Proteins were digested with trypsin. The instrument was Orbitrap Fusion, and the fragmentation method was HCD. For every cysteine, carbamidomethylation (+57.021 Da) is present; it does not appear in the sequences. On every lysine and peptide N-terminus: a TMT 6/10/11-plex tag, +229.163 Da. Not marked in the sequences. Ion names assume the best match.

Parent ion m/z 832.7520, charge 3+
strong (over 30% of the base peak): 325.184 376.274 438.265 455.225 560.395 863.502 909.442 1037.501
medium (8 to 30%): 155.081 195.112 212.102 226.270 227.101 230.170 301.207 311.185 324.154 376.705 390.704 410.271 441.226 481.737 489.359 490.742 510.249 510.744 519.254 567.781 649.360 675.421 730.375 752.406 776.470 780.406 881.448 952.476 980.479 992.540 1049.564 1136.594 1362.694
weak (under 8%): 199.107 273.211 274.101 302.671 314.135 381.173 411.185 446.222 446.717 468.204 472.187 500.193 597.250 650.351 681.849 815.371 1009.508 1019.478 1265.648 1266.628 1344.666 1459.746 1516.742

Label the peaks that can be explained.
376.274 = y1 +K; 489.359 = y2 +L; 560.395 = y3 +A; 675.421 = y4 +D; 776.470 = y5 +T; 863.502 = y6 +S; 992.540 = y7 +E; 1049.564 = y8 +G; 1136.594 = y9 +S; 1265.648 = y10 +E; 1362.694 = y11 +P; 681.849 = y11^2+; 1459.746 = y12 +P; 730.375 = y12^2+; 301.207 = b1 +A; 438.265 = b2 +H; 649.360 = b4 +PN; 325.184 = b4^2+; 780.406 = b5 +M; 390.704 = b5^2+; 909.442 = b6 +E; 455.225 = b6^2+; 980.479 = b7 +A; 490.742 = b7^2+; 1037.501 = b8 +G; 519.254 = b8^2+; 567.781 = b9^2+ +P; 446.222 = b6-H2O^2+; 481.737 = b7-H2O^2+; 510.249 = b8-H2O^2+; 510.744 = b8-NH3^2+; 273.211 = a1; 410.271 = a2; 752.406 = a5; 881.448 = a6; 1009.508 = a8; 155.081 = int(GP); 195.112 = int(PP); 199.107 = int(PE-CO); 212.102 = int(PN); 227.101 = int(PE); 274.101 = int(ESG); 314.135 = int(PES); 324.154 = int(PPE); 381.173 = int(GPPE); 411.185 = int(PPES); 468.204 = int(PPESG); 472.187 = int(PNME); 597.250 = int(PPESGE); 230.170 = whole tag

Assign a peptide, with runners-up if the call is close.
AHPNMEAGPPESGESTDALK (99%)

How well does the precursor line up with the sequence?
The calculated m/z comes out at 832.7529, for an error of -1.1 ppm.

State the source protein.
Caspase-4 (CASP4, P49662), residues 88 to 107.